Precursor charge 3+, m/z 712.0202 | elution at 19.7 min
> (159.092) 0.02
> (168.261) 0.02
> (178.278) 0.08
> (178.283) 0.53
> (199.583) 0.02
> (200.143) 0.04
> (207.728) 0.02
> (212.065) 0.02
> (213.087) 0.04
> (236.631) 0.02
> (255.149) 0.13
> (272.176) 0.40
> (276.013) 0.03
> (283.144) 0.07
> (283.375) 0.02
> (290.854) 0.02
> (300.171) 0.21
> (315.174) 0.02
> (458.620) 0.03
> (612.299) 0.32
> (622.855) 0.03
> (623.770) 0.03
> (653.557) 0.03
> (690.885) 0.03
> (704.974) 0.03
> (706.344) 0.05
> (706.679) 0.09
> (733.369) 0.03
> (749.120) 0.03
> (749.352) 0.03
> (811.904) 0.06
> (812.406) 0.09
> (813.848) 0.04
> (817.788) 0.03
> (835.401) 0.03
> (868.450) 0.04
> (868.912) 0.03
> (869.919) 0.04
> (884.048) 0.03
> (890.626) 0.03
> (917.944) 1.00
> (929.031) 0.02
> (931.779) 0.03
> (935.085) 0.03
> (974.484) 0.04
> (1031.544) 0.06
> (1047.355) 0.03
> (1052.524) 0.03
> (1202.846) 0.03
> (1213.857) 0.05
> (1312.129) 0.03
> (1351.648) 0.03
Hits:
1. WLPDGTIEYLGREDDQVK: 0.55
2. other: 0.45
Ions assigned: 1351.648 y11; 811.904 y14 2+; 917.944 y16 2+; 612.299 y16 3+; 974.484 y17 2+; 300.171 b2; 272.176 a2; 706.344 prec-NH3 3+; 213.087 internal PD; 159.092 immonium W; 706.679 prec-NH3 3+ M+1; 812.406 y14 2+ M+1

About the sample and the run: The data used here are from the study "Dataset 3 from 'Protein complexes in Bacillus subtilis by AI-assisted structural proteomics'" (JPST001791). Sample: Bacillus subtilis subsp. subtilis str. 168. Cells crosslinked in suspension with DSSO, lysed; soluble proteome fractionated by protein SEC into pools; tryptic digestion; crosslinked peptides enriched by SCX and separated by peptide SEC; Orbitrap Fusion Lumos or Q Exactive HF LC-MS/MS. Sample conditions: strain: 168; material: cells, soluble proteome; treatment: in-cell crosslinking with DSSO; extract: crosslinked peptides enriched by cation exchange and size exclusion chromatography. The peptides come from proteins digested with trypsin. Note that the instrument was Orbitrap Fusion Lumos.